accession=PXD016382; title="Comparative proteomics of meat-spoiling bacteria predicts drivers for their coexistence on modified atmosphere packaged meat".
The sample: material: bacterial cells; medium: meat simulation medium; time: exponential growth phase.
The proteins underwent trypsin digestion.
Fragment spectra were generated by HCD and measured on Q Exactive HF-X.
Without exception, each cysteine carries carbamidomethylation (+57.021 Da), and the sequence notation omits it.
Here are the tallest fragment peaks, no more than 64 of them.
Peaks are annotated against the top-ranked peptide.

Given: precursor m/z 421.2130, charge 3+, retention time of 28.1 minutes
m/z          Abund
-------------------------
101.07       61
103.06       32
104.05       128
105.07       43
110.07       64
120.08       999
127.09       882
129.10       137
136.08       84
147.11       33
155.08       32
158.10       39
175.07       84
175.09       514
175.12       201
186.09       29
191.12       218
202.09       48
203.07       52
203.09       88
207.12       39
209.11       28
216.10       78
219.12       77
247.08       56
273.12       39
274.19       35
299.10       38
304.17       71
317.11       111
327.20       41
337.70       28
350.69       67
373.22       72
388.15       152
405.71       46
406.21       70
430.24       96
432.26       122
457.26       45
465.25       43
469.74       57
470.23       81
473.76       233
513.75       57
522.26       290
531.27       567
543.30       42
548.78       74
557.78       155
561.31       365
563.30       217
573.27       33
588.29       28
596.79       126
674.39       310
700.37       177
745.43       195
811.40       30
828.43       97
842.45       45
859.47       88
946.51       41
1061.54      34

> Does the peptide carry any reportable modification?
Negative.

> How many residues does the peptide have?
Number of residues: 11.

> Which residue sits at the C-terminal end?
Arginine, symbol R.

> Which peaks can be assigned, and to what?
175.12 -> y(1) +R, 563.30 -> y(5), 700.37 -> y(6) +H, 350.69 -> y(6)^2, 828.43 -> y(7) +Q, 522.26 -> y(9)^2 +SQ, 557.78 -> y(10)^2 +A, 219.12 -> b(2) +FA, 158.10 -> y(1)-17, 811.40 -> y(7)-17, 405.71 -> y(7)-18^2, 406.21 -> y(7)-17^2, 469.74 -> y(8)-18^2, 470.23 -> y(8)-17^2, 513.75 -> y(9)-17^2, 548.78 -> y(10)-18^2, 191.12 -> a(2), 101.07 -> imm. Q, 104.05 -> imm. M, 110.07 -> imm. H, 120.08 -> imm. F

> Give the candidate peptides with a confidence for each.
FASQQHGSMIR
Confidence: 0.99
Likely co-fragmented peptide: AMDSNAIEKER [z=3] - 203.09 -> b(2), 304.17 -> y(2), 432.26 -> y(3), 561.31 -> y(4), 674.39 -> y(5), 745.43 -> y(6), 859.47 -> y(7), 946.51 -> y(8), 1061.54 -> y(9)